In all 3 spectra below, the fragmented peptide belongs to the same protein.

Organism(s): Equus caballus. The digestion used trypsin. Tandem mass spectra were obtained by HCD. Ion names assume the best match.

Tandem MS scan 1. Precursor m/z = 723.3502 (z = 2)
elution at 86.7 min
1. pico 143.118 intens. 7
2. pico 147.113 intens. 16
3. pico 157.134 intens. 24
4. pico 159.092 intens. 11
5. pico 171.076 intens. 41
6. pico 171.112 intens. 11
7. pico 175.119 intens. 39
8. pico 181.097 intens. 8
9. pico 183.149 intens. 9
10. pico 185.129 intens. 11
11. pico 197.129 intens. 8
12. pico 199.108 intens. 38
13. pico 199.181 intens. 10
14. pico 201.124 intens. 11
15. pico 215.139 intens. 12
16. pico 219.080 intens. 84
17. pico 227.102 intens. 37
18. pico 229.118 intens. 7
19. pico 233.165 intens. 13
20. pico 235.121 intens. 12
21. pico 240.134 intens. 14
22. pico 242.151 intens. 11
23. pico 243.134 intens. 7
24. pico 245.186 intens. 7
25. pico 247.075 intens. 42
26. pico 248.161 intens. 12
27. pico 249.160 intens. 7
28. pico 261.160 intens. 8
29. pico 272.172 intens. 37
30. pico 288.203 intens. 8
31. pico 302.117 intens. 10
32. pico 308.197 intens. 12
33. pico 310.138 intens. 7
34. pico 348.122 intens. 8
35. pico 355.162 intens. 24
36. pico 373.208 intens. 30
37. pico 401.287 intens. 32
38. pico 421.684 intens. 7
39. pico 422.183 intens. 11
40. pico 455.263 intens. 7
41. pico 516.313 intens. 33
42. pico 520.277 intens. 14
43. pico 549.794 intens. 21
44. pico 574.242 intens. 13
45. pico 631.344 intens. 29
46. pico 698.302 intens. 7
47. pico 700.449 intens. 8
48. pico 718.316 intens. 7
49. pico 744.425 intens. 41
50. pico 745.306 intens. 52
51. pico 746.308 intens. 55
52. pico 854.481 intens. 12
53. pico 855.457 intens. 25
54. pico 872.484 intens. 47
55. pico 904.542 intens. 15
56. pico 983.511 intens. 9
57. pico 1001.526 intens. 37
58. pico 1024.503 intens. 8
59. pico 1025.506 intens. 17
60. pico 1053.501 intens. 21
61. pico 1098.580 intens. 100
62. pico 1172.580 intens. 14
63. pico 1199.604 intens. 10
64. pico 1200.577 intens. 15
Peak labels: 171.112 -> internal TP-CO | 175.119 -> y1 | 181.097 -> internal TP-H2O | 199.108 -> internal TP | 201.124 -> internal LD-CO | 219.080 -> a2 | 227.102 -> internal PE | 229.118 -> internal LD | 242.151 -> internal QL | 247.075 -> b2 | 288.203 -> y2 | 348.122 -> b3 | 355.162 -> internal PEQ | 401.287 -> y3 | 516.313 -> y4 | 549.794 -> y9 2+ | 631.344 -> y5 | 698.302 -> internal PEQLDD | 744.425 -> y6 | 854.481 -> y7-H2O | 855.457 -> y7-NH3 | 872.484 -> y7 | 983.511 -> y8-H2O | 1001.526 -> y8 | 1098.580 -> y9
Rank 1: DMTPEQLDDILR
P(correct): 0.99

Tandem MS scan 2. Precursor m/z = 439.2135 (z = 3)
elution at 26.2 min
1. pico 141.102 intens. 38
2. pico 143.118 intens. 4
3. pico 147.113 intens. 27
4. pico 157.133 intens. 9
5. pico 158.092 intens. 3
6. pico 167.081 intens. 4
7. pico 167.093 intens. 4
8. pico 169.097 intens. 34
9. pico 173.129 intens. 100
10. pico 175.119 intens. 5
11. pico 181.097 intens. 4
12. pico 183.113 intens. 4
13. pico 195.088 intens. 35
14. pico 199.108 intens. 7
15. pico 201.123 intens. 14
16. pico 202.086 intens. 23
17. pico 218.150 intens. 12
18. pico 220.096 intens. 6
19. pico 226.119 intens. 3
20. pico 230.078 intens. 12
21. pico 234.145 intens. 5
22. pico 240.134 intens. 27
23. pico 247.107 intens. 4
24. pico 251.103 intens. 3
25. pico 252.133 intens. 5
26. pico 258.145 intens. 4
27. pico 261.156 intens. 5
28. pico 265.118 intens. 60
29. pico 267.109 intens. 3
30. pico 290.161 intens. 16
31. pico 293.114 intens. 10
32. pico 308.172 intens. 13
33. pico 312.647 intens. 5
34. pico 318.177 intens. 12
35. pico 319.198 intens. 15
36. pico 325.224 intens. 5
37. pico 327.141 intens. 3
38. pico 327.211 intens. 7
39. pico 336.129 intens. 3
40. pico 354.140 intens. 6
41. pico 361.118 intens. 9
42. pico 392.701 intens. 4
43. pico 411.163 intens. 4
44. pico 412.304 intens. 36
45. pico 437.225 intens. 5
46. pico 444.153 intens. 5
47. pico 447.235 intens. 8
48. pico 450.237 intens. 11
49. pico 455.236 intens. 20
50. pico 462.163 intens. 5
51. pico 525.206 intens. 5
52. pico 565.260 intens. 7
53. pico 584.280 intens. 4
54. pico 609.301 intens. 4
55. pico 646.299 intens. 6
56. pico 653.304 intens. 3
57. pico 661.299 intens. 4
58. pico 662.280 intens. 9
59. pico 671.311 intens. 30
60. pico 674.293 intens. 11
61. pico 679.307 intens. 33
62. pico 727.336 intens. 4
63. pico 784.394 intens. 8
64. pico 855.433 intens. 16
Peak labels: 147.113 -> y1 | 240.134 -> internal PAA | 261.156 -> y2 | 265.118 -> a2 | 293.114 -> b2 | 318.177 -> y3 | 336.129 -> internal SEH-H2O | 354.140 -> internal SEH | 392.701 -> y7 2+ | 411.163 -> internal SEHG | 437.225 -> y4-H2O | 455.236 -> y4 | 584.280 -> y5 | 653.304 -> y6-H2O | 671.311 -> y6 | 784.394 -> y7 | 855.433 -> y8
Rank 1: YEPAAISEHGNK
P(correct): 0.99

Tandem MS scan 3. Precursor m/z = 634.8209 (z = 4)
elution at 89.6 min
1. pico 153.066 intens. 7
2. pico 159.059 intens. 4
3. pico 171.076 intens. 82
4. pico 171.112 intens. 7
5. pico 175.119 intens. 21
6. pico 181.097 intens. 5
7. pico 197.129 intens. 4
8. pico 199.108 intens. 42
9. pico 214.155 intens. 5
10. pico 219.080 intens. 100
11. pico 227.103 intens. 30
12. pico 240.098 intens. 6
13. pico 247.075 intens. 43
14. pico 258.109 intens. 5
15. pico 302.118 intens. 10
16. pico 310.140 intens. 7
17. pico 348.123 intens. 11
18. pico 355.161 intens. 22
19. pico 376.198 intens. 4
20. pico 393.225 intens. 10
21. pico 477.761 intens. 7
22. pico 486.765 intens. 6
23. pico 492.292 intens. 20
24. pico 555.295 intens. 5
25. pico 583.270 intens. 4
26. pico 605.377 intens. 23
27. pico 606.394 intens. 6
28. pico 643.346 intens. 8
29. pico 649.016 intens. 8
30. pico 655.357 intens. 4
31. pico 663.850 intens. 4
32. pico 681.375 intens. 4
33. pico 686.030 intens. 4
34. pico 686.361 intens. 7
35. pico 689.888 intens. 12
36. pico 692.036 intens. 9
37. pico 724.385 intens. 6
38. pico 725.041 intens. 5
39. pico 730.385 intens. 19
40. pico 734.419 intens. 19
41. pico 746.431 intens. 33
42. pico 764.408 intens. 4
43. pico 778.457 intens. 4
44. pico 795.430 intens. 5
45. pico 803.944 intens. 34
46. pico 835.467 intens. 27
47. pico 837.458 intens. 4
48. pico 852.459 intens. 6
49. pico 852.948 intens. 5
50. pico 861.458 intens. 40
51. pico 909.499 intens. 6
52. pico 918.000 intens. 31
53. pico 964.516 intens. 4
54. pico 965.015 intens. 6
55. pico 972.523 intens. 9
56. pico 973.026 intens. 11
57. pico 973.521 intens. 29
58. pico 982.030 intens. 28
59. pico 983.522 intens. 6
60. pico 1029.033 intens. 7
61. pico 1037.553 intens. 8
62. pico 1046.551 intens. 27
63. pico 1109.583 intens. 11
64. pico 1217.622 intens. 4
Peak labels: 171.112 -> internal TP-CO | 175.119 -> y1 | 181.097 -> internal TP-H2O | 199.108 -> internal TP | 219.080 -> a2 | 227.103 -> internal PE | 240.098 -> internal EQ-H2O | 247.075 -> b2 | 258.109 -> internal EQ | 348.123 -> b3 | 355.161 -> internal PEQ | 376.198 -> y3-NH3 | 393.225 -> y3 | 477.761 -> y8-H2O 2+ | 486.765 -> y8 2+ | 492.292 -> y4 | 555.295 -> y9 2+ | 583.270 -> internal PEQLD | 605.377 -> y5 | 681.375 -> y11-NH3 2+ | 689.888 -> y11 2+ | 730.385 -> y18 3+ | 734.419 -> y6 | 746.431 -> y12 2+ | 795.430 -> y13-NH3 2+ | 803.944 -> y13 2+ | 835.467 -> y7 | 852.459 -> y14-H2O 2+ | 852.948 -> y14-NH3 2+ | 861.458 -> y14 2+ | 918.000 -> y15 2+ | 972.523 -> y8 | 973.026 -> y16-H2O 2+ | 973.521 -> y16-NH3 2+ | 982.030 -> y16 2+ | 1037.553 -> y17-H2O 2+ | 1046.551 -> y17 2+ | 1109.583 -> y9
Rank 1: DMTPEQLDDILRHHTEIVFAR
P(correct): 0.99

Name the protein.
Sodium/potassium-transporting ATPase subunit alpha-1 (ATP1A1, P18907).

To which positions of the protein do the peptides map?
YEPAAISEHGNK (10-21), DMTPEQLDDILR (670-681), DMTPEQLDDILRHHTEIVFAR (670-690).

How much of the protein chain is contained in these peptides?
Of the 1021 residues in the protein, the peptides cover 33, or 3%.